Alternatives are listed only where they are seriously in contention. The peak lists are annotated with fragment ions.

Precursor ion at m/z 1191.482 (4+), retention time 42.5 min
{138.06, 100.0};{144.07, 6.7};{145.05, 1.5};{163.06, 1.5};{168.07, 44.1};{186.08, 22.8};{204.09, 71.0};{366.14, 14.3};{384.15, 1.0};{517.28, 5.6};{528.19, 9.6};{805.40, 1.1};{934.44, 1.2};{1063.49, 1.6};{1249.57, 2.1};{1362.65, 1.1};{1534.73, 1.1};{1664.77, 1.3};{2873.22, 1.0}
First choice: unassigned
Neutral mass: 4761.899 Da

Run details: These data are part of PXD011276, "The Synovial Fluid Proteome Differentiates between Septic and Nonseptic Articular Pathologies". Source organism: Equus caballus. Synovial fluid treated with hyaluronidase, low-abundance proteins enriched with ProteoMiner beads, on-bead trypsin digestion with RapiGest; nano-LC C18 2 h gradient, Q Exactive HF positive DDA top12 HCD; Progenesis QI label-free quantification. Experimental condition: material: synovial fluid; health: healthy; collection: post mortem, abattoir; extract: ProteoMiner low-abundance protein enrichment, on-bead tryptic digest. Enzyme: trypsin.